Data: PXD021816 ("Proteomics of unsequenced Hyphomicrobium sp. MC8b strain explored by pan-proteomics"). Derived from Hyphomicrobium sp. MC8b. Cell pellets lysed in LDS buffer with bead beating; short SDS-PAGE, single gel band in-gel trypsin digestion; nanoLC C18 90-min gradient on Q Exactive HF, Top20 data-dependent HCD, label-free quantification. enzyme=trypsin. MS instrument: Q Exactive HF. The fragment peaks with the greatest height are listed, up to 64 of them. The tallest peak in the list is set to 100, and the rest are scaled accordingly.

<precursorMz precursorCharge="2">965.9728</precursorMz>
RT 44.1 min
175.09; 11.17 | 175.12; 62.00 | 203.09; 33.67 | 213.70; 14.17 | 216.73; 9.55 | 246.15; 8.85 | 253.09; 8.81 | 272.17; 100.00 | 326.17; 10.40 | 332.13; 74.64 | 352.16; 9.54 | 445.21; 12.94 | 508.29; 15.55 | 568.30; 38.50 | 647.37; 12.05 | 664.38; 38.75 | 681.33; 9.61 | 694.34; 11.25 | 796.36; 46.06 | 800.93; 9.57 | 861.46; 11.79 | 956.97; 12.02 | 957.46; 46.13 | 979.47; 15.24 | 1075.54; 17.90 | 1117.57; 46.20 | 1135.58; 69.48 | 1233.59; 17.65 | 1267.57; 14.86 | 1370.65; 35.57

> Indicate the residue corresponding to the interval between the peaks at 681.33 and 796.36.
The two peaks differ by 115.03; this matches aspartate (D), residue mass 115.03.

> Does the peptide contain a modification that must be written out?
Nope.

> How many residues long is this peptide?
17 residues in total.

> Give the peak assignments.
175.12 (y1 +R), 246.15 (y2 +A), 508.29 (y4 +YV), 664.38 (y5 +R), 1135.58 (y10), 568.30 (y10^2), 694.34 (y12^2 +HD), 203.09 (b2 +AM), 332.13 (b3 +E), 445.21 (b4 +I), 681.33 (b6 +VH), 796.36 (b7 +D), 1267.57 (b12), 647.37 (y5-17), 861.46 (y7-17), 1117.57 (y10-18), 1233.59 (y11-17), 1370.65 (y12-17), 175.09 (a2), 956.97 (precursor-18^2), 957.46 (precursor-17^2), 253.09 (int(HD)), 352.16 (int(VHD))

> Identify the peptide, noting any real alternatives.
  AMEIVHDGAEVDRYVAR [99%]

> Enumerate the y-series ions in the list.
y1, y2, y4, y5, y10 and y12.

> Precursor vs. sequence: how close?
The m/z should be 965.9756 in theory, so the error is -2.9 ppm.

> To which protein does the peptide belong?
Carbamoyl phosphate synthase large chain (carB, A0A1I7NWK3, Hyphomicrobium facile), residues 734 to 750 (shared; other genes: 1).

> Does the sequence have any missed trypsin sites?
The missed-cleavage count is 1, with no cut after R13.